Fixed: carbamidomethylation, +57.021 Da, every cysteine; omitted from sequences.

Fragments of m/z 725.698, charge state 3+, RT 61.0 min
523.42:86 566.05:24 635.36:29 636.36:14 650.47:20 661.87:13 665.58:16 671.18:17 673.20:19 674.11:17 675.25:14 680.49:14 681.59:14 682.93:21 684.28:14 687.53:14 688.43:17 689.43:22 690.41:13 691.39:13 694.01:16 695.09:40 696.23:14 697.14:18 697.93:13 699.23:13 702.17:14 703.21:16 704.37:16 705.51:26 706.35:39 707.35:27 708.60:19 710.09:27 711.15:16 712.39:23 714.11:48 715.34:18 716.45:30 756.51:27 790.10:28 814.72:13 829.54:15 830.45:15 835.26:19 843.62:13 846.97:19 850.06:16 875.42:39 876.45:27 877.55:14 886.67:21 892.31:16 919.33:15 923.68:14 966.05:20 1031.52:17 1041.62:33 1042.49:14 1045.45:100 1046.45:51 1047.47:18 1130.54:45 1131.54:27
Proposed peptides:
* TKDASTWIQVPLEDTMSPR (90%)
Explained intensity: 28%
Bonds covered: 5 of 18
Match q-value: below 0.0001
Protein match: Interleukin-6 receptor subunit beta (Il6st, Q00560)
Stretches of unproven order: T1-Q9, P11-L12, D14-T15, M16-R19
Peaks accounted for: y9 1045.45 | y9++ 523.42 | y9 iso1 1046.45 | b10 1130.54 | y6 706.35 | b10 iso1 1131.54 | b10++ 566.05 | y7 835.26 | b9 1031.52 | b15++ 843.62

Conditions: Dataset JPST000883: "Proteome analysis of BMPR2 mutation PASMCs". Sample organism: Mus musculus. Conditions of this sample: material: pulmonary artery smooth muscle cells; treatment: hypoxia. Digestion of the proteins employed trypsin. The experiment used Orbitrap Fusion ETD as its mass spectrometer. Low-resolution MS/MS; allow 0.5 m/z on fragment masses.